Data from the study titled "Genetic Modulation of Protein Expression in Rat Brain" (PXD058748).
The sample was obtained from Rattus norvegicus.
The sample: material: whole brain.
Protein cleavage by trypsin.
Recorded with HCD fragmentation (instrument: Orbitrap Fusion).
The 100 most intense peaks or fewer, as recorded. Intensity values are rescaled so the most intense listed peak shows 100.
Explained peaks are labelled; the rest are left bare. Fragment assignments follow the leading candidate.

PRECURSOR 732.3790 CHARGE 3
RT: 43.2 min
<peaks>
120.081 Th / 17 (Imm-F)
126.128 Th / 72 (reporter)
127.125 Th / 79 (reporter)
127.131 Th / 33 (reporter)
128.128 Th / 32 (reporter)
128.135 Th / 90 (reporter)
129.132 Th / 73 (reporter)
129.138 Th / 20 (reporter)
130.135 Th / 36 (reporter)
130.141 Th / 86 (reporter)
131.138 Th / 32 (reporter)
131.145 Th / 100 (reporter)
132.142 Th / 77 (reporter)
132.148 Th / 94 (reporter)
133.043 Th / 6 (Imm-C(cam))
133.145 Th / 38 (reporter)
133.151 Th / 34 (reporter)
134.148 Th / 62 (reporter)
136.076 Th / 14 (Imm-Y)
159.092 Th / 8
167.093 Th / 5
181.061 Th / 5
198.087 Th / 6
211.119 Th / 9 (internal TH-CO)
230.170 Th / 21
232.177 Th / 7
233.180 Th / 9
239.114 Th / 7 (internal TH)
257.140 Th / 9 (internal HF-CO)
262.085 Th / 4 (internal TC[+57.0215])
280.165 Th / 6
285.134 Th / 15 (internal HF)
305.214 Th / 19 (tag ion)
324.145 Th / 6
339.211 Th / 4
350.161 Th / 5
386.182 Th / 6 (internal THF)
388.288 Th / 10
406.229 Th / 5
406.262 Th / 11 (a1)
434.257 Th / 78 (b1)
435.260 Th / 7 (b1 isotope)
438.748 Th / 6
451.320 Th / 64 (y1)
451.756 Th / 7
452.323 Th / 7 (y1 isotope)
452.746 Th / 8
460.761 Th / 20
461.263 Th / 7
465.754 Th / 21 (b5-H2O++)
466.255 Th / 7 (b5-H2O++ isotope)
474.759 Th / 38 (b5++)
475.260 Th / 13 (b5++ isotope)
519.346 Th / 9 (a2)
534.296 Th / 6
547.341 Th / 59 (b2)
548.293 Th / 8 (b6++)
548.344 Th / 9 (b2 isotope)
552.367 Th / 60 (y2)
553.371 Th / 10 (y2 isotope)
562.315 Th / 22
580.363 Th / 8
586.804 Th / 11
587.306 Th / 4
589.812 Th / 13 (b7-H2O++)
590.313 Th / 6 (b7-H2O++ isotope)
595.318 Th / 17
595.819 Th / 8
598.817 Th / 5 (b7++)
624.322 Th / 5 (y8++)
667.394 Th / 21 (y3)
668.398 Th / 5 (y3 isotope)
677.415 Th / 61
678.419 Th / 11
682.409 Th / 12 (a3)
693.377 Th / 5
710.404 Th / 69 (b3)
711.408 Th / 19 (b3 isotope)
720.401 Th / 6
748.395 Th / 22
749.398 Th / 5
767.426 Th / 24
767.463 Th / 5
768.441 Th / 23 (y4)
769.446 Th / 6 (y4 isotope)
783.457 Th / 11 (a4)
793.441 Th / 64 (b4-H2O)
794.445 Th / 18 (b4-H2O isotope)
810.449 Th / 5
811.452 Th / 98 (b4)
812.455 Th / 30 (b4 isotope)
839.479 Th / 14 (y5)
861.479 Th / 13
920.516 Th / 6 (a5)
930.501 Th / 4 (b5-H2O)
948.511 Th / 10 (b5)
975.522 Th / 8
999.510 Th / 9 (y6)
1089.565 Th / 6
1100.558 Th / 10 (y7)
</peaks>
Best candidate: [+304.2071]-EIYTHFTC[+57.0215]ATDTK[+304.2071]
Reliability: 99%
Other contenders: none
Calculated mass: 2194.1226 Da
Precursor error: -3.4 ppm
Matched intensity: 83%
Cleavages seen: 12 of 12
Observed mass: 2194.115 Da